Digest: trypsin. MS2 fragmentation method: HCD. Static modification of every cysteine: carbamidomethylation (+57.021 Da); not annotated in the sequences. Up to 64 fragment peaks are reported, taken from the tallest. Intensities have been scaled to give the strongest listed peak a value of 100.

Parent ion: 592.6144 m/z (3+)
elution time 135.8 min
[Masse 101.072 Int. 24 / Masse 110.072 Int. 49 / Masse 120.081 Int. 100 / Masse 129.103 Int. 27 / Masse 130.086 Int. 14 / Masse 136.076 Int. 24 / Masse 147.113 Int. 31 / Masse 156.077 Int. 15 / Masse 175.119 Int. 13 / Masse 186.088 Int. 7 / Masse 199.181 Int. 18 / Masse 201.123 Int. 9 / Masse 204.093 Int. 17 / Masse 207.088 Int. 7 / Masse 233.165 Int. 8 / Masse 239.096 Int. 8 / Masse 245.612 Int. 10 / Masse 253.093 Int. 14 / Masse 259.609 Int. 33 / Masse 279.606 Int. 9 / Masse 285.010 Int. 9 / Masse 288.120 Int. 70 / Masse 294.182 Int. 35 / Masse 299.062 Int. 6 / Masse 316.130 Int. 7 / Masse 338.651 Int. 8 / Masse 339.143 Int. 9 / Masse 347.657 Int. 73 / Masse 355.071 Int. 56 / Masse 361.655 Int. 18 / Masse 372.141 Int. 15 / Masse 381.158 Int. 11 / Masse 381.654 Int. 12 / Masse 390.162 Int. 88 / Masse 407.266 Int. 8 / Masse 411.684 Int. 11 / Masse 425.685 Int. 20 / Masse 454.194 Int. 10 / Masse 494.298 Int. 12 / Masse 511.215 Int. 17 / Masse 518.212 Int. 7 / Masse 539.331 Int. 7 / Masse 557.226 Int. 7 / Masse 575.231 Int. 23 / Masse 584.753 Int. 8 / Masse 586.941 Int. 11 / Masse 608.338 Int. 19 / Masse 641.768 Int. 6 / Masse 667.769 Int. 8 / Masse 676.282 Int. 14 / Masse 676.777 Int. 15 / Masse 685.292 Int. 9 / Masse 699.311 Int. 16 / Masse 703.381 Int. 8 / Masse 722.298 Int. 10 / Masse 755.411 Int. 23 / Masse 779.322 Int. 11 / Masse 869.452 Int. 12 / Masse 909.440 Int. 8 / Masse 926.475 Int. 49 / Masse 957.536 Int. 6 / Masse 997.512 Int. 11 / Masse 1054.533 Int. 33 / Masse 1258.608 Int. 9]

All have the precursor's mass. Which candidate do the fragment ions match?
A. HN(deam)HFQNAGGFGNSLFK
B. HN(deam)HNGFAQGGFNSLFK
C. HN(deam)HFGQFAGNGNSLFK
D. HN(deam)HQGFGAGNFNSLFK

D - HN(deam)HQGFGAGNFNSLFK. Matched b and y ion counts: 16 for A, 16 for B, 12 for C and 25 for D.

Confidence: firm
Peak annotations:
* 101.072 = imm(Q)
* 110.072 = imm(H)
* 120.081 = imm(F)
* 129.103 = y1-H2O
* 130.086 = y1-NH3
* 147.113 = y1
* 186.088 = internal QG
* 201.123 = internal SL
* 253.093 = b2
* 259.609 = b4^2
* 279.606 = b5-NH3^2
* 288.120 = b5^2
* 294.182 = y2
* 361.655 = b6^2
* 372.141 = b3-H2O
* 381.158 = b7-H2O^2
* 381.654 = b7-NH3^2
* 390.162 = b7^2
* 407.266 = y3
* 425.685 = b8^2
* 454.194 = b9^2
* 494.298 = y4
* 511.215 = b10^2
* 518.212 = b4
* 557.226 = b5-H2O
* 575.231 = b5
* 584.753 = b11^2
* 586.941 = precursor-NH3^3
* 608.338 = y5
* 641.768 = b12^2
* 676.282 = b13-H2O^2
* 676.777 = b13-NH3^2
* 685.292 = b13^2
* 722.298 = b6
* 755.411 = y6
* 779.322 = b7
* 869.452 = y7
* 909.440 = y8-NH3
* 926.475 = y8
* 997.512 = y9
* 1054.533 = y10